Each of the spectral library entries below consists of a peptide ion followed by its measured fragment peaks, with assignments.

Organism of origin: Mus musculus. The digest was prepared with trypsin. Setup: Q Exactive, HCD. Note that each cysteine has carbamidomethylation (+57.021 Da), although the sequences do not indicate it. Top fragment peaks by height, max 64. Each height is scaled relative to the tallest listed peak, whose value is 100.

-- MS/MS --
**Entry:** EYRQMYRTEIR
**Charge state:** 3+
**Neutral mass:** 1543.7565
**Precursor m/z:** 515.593
110.0716 (9),
112.0872 (6) "immonium R-NH3",
115.0869 (8),
120.0813 (18),
129.1027 (28),
130.0865 (10),
134.9934 (12),
136.0760 (30) "immonium Y",
143.1182 (4),
147.1130 (18),
157.1336 (4),
158.0931 (8) "y1-NH3",
175.1197 (29) "y1",
187.1443 (4),
197.1290 (3),
200.1039 (8),
200.1398 (7),
210.0257 (8),
211.1089 (3),
218.1507 (8),
228.1349 (31),
247.1088 (13),
265.1183 (9) "a2",
275.1716 (13),
288.2034 (56) "y2",
299.1724 (4),
342.2143 (13),
346.2092 (15),
370.2095 (9),
401.2164 (7),
419.2336 (12) "y6²⁺",
472.5797 (100) "y10³⁺",
481.2781 (4),
484.7541 (11) "y7²⁺",
489.9084 (8),
495.9127 (4),
498.2360 (3),
500.9224 (4),
504.2490 (9),
505.7560 (4),
509.5913 (53) "precursor-H2O³⁺",
509.9219 (65) "precursor-NH3³⁺",
518.2934 (16) "y4",
531.3260 (9),
540.2709 (9) "y8-NH3²⁺",
548.7848 (15) "y8²⁺",
559.2637 (7) "b4-H2O",
564.7683 (15) "b8²⁺",
577.2798 (3) "b4",
615.2861 (13),
618.3225 (15) "y9-NH3²⁺",
620.2861 (12) "b9-H2O²⁺",
629.2894 (52) "b9²⁺",
630.3958 (4),
645.2930 (4),
657.3685 (7) "y5-NH3",
685.8292 (11) "b10²⁺",
687.3397 (18),
688.3452 (32),
694.8398 (10),
699.8489 (11) "y10-NH3²⁺",
758.4501 (4),
801.4252 (10),
915.4745 (4)
Estimated probability: 99%

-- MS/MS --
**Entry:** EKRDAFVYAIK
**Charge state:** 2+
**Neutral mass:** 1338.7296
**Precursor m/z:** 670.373
110.0718 (24),
129.1028 (74) "y1-H2O",
130.0867 (53) "y1-NH3",
136.0761 (49) "immonium Y",
147.1132 (100) "y1",
167.0820 (14),
175.1198 (25),
185.0928 (17),
185.1650 (35),
213.1606 (13),
223.1562 (7),
232.1408 (30),
233.0965 (20),
244.1663 (29),
251.1518 (18),
260.1967 (63) "y2",
331.2354 (27) "y3",
381.1218 (14),
416.2635 (19),
453.0940 (38),
459.2469 (15),
491.2619 (22),
494.3014 (19) "y4",
498.2719 (21),
505.2583 (33) "b8²⁺",
526.7839 (41),
531.7759 (14) "b9-H2O²⁺",
534.7645 (30),
540.7778 (81) "b9²⁺",
568.2131 (18),
577.2141 (13),
582.1375 (48),
583.3211 (13),
597.3235 (26) "b10²⁺",
602.3299 (13),
604.8419 (16),
605.8526 (75) "y10²⁺",
629.3057 (12),
629.8119 (17),
634.2385 (18),
640.8356 (80),
641.3295 (53),
648.7519 (22),
655.3514 (14),
659.3478 (97),
661.3697 (58) "precursor-H2O²⁺",
661.7739 (9),
661.8681 (63) "precursor-NH3²⁺",
688.3373 (13),
731.8485 (39),
747.3847 (12) "b6",
758.4154 (35),
846.4494 (29) "b7",
875.4292 (29),
877.4150 (7),
917.4830 (12),
964.4570 (14),
1009.5181 (23) "b8",
1052.5455 (15),
1080.5505 (76) "b9",
1126.4869 (16),
1165.6317 (18),
1193.6414 (49) "b10",
1194.6299 (24)
Estimated probability: 99%

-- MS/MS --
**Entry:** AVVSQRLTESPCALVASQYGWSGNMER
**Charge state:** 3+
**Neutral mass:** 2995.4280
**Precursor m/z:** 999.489
216.0983 (6) "int(SQ)",
258.0904 (6) "int(PC)",
270.1820 (6) "b3",
304.1613 (8) "y2",
329.1284 (14) "int(PCA)",
416.1608 (9) "int(SPCA)",
435.2036 (6) "y3",
442.2131 (9) "int(PCAL)",
529.2448 (9),
541.2817 (6) "int(PCALV)",
549.2443 (8) "y4",
606.2676 (31) "y5",
612.3229 (5) "int(PCALVA)",
619.3338 (10),
628.3156 (7),
641.3780 (8) "b6",
650.8267 (7),
654.8503 (25),
664.8354 (18) "b12²⁺",
671.8458 (5),
691.3505 (10) "b13-H2O²⁺",
693.2992 (55) "y6",
699.3547 (5),
700.3547 (52) "b13²⁺",
707.3658 (6),
721.3807 (5),
747.8900 (9) "b14-H2O²⁺",
754.4615 (10) "b7",
756.8966 (33) "b14²⁺",
806.4335 (12) "b15²⁺",
807.4216 (7),
841.9525 (8) "b16²⁺",
855.5067 (13) "b8",
879.3797 (32) "y7",
936.4011 (100) "y8",
964.7882 (6),
965.4637 (5),
984.5493 (49) "b9",
1031.0308 (11) "b19²⁺",
1052.4990 (10),
1053.5710 (10) "b10-H2O",
1058.1503 (5),
1071.5834 (50) "b10",
1099.4652 (81) "y9",
1114.1805 (12),
1210.5034 (7) "y10-NH3",
1227.5267 (24) "y10",
1229.5585 (5),
1297.5452 (7) "y11-NH3",
1314.5562 (63) "y11",
1328.6831 (6),
1337.6499 (7),
1342.6818 (5),
1348.6193 (5),
1367.5889 (7) "y12-H2O",
1368.5741 (9) "y12-NH3",
1385.5955 (76) "y12",
1399.6980 (17) "b13",
1484.6599 (26) "y13",
1512.7917 (21) "b14",
1597.7550 (7) "y14",
1611.8605 (20) "b15",
1682.8975 (12) "b16",
1769.9060 (5) "b17"
Estimated probability: 99%

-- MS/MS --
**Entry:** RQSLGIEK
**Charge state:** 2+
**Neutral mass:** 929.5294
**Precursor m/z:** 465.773
69.3213 (10),
69.3256 (10),
70.0661 (74),
72.0817 (25),
84.0450 (13) "immonium E-H2O",
84.0816 (52) "immonium K-NH3",
86.0973 (100) "immonium L/I",
101.1079 (5) "immonium K",
102.0557 (40) "immonium E",
129.1027 (70) "y1-H2O",
130.0867 (57) "y1-NH3",
134.9934 (6),
136.0758 (4),
136.9892 (6),
141.1026 (25),
147.1132 (99) "y1",
157.1088 (7),
169.0976 (22),
171.1133 (4) "int(LG)",
175.1190 (5),
185.1654 (37),
187.1443 (4),
210.0262 (11),
213.1604 (21),
216.0980 (5) "int(QS)",
235.1426 (4),
240.1345 (21),
258.1454 (51) "y2-H2O",
269.1258 (7),
271.6569 (5) "b5²⁺",
276.1563 (31) "y2",
283.1405 (9),
287.1361 (13),
350.1772 (4),
359.1989 (6),
366.1777 (7),
375.1992 (6),
384.1872 (10),
414.2232 (53),
415.7426 (8),
422.2428 (3),
436.2371 (5),
436.2852 (7),
441.9061 (23),
442.2407 (17),
442.5764 (5),
446.2612 (5) "y4",
455.2240 (4),
456.7678 (18) "precursor-H2O²⁺",
457.2596 (22) "precursor-NH3²⁺",
485.2833 (6) "b4",
503.2950 (11),
504.2425 (6),
542.3056 (54) "b5",
618.3218 (12),
627.3962 (33) "a6",
655.3912 (48) "b6",
717.3919 (17),
720.3381 (4),
730.3831 (9),
756.4369 (12) "a7",
784.4318 (33) "b7",
802.4475 (4),
827.4376 (11)
Estimated probability: 90%